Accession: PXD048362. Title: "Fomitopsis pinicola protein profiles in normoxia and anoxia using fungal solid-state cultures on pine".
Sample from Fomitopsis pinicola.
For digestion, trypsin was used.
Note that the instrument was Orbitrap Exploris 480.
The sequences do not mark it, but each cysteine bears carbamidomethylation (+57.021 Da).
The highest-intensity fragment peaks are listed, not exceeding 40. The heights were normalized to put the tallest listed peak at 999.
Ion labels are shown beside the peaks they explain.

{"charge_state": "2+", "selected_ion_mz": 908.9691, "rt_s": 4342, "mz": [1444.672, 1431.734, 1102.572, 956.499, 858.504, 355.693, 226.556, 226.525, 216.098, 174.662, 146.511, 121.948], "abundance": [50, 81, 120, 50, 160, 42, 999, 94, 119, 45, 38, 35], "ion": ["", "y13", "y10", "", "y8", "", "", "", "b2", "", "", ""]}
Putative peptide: NTGLDTLDEPITTTIGR
Confidence: probable
Modified residues: none; Error: +1.2 ppm; Share of listed intensity explained: 26%; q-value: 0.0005